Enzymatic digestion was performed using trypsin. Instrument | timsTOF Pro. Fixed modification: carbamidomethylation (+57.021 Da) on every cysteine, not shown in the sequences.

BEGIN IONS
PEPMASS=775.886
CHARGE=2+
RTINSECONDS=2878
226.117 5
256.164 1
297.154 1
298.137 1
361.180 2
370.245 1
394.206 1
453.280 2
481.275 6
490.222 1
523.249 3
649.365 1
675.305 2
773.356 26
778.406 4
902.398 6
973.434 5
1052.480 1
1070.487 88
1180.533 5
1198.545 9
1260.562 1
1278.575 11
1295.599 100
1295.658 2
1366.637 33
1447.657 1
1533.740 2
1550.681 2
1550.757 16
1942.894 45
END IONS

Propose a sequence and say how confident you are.
LAAPQPAEPWEGER
Estimated probability: 0.99
Lower-ranked matches: nothing close

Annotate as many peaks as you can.
361.180 is y3; 490.222 is y4; 773.356 is y6; 902.398 is y7; 973.434 is y8; 1070.487 is y9; 1198.545 is y10; 1295.599 is y11; 1366.637 is y12; 256.164 is b3; 481.275 is b5; 649.365 is b7; 778.406 is b8; 1052.480 is y9-18; 1180.533 is y10-18; 1278.575 is y11-17; 675.305 is y12-17^2+; 453.280 is a5; 1550.757 is precursor; 226.117 is int. PQ; 297.154 is int. APQ; 298.137 is int. PAE; 394.206 is int. APQP; 523.249 is int. PQPAE